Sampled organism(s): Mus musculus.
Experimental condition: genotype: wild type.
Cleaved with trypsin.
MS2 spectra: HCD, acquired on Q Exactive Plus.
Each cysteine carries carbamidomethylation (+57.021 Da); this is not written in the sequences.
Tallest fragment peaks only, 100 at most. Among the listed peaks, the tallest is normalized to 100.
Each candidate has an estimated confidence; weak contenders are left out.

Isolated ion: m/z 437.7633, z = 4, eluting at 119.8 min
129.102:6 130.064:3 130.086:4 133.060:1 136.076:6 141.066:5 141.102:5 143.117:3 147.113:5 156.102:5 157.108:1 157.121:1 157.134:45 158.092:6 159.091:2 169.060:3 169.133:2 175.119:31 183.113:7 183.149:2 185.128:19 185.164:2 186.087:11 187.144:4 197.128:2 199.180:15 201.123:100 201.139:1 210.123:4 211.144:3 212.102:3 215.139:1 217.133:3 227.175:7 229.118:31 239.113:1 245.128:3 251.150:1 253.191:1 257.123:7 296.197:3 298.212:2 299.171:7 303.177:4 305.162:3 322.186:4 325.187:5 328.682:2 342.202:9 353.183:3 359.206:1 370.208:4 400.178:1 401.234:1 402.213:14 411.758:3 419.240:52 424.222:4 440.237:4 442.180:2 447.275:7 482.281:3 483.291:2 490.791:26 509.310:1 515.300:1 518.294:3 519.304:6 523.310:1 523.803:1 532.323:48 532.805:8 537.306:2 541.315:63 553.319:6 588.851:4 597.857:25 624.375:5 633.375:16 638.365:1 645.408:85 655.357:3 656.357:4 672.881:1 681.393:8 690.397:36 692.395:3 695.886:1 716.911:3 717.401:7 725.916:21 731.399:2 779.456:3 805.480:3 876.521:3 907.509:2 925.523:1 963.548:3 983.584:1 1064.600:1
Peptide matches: {"ALLANALTSALRLHQR": "99%"}
Mods: none
Molecular formula: C76H134N26O21
Error: +1.4 ppm
Bond coverage: 13 of 15
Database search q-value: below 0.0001
Peak identities: 175.119 [y1]; 303.177 [y2]; 440.237 [y3]; 553.319 [y4]; 411.758 [y6^2]; 447.275 [y7^2]; 490.791 [y8^2]; 541.315 [y9^2]; 597.857 [y10^2]; 633.375 [y11^2]; 690.397 [y12^2]; 725.916 [y13^2]; 185.128 [b2]; 298.212 [b3]; 483.291 [b5]; 157.108 [y1-H2O]; 158.092 [y1-NH3]; 692.395 [y5-NH3]; 805.480 [y6-NH3]; 876.521 [y7-NH3]; 963.548 [y8-NH3]; 482.281 [y8-NH3^2]; 1064.600 [y9-NH3]; 532.805 [y9-NH3^2]; 588.851 [y10-H2O^2]; 624.375 [y11-H2O^2]; 681.393 [y12-H2O^2]; 716.911 [y13-H2O^2]; 717.401 [y13-NH3^2]; 537.306 [b6-NH3]; 157.134 [a2]; 186.087 [internal AN]; 187.144 [internal LT-CO]; 197.128 [internal LT-H2O]; 199.180 [internal LL-CO]; 215.139 [internal LT]; 227.175 [internal LL]; 251.150 [internal LH]; 257.123 [internal ANA]; 299.171 [internal LAN]; 370.208 [internal LANA]